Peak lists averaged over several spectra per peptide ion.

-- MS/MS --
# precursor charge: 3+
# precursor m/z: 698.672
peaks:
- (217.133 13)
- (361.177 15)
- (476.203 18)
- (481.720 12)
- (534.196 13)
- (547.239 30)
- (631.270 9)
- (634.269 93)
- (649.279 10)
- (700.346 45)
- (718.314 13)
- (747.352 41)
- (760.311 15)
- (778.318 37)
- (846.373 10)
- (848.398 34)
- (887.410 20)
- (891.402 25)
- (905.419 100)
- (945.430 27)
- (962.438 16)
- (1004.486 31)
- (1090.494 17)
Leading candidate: MISTSEEIAQVGTISAN(deam)GER
Confidence: 99%
Mods: deamidation on N17; Calculated monoisotopic mass: 2092.9947 Da; Matched intensity: 82%
Labelled peaks: 905.419 -> y9, 634.269 -> y6, 747.352 -> y7, 778.318 -> b7, 848.398 -> y8, 1004.486 -> y10, 547.239 -> y5, 891.402 -> b8, 887.410 -> y9-H2O, 476.203 -> y4, 1090.494 -> b10, 962.438 -> b9, 760.311 -> b7-H2O, 361.177 -> y3, 217.133 -> a2, 649.279 -> b6, 631.270 -> b6-H2O

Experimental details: The origin of the sample is Zea mays. The data were collected using CID fragmentation.